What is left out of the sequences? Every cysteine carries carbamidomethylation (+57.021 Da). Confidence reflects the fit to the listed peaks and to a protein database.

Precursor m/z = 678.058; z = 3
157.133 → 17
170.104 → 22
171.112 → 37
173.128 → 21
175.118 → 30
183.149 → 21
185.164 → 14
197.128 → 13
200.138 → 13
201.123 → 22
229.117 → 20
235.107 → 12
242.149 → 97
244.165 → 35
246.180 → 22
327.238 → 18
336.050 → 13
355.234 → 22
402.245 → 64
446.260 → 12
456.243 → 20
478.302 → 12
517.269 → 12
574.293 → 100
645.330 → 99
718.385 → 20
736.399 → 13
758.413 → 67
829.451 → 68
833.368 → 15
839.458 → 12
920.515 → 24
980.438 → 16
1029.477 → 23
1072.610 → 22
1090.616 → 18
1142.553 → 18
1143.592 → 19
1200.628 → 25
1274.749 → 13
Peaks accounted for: y_1 (175.118); y_4 (402.245); y_5 (517.269); y_6 (574.293); y_7 (645.330); y_8 (758.413); y_9 (829.451); y_14 (1200.628); y_19++ (839.458); b_2 (171.112); b_3 (242.149); b_4 (355.234); b_13 (1090.616); b_15 (1274.749); b_13-H2O (1072.610); a_4 (327.238); int(SI-CO) (173.128); int(SI) (201.123); int(PLGPI) (478.302)
Plausible peptides:
1) AVALPLGPIGGGSIALAGDGGLR, 99%
PTMs: none
Formula: C90H154N26O27
Calculated mass: 2031.1477 Da
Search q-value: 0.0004
Measured neutral mass: 2031.152 Da

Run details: Peptides were generated by digestion with trypsin. Acquisition was done on Orbitrap Fusion Lumos.